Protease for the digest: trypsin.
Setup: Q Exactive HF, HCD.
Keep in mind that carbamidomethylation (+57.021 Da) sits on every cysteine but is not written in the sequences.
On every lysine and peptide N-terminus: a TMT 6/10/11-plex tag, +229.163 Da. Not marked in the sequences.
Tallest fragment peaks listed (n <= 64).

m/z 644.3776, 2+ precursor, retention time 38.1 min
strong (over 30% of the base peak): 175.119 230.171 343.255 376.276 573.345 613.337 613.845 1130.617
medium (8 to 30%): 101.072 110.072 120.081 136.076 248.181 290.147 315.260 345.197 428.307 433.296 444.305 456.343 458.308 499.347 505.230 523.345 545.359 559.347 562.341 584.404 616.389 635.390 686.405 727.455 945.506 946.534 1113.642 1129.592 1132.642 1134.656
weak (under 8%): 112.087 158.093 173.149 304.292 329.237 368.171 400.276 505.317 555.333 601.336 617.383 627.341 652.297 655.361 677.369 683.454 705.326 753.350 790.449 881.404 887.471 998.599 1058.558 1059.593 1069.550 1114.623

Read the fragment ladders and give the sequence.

Precursor m/z 644.3776 at 2+ works out to 1286.741 Da neutral mass.

y series, read from the C-terminus, starting from water plus a proton (19.018):
y1 175.119: +156.101 = R
y2 290.147: +115.028 = D
y? 945.506: +655.359 = residues left unassigned
Whole peptide (MH+) minus the last y ion: 342.24 = L/I with the terminal +229.16

b series read N-terminus first; origin at a proton (1.007):
b1 343.255: +342.248 = L/I with the terminal +229.16
b2 456.343: +113.088 = L/I
b3 584.404: +128.061 = Q
b4 683.454: +99.050 = V
b? 998.599: +315.145 = residues left unassigned
b? 1113.642: +115.043 = D
Mass difference, last b ion to MH+ minus H2O: 156.10 = R

That gives LLQV[315.145 Da]DR; these steps do not settle the rest. L stands for leucine or isoleucine, which have the same mass.

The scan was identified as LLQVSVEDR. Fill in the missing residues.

The gap of 315.145 is SVE, calculated 315.143.
Whole peptide: calculated 1286.740 Da, measured 1286.741.

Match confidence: high
Marked peaks:
* 175.12 = y1
* 290.15 = y2
* 945.51 = y8
* 343.26 = b1
* 456.34 = b2
* 584.40 = b3
* 683.45 = b4
* 998.60 = b7
* 1113.64 = b8
* 158.09 = y1-17
* 315.26 = a1
* 101.07 = Q immonium
* 112.09 = R-17 immonium
* 230.17 = intact tag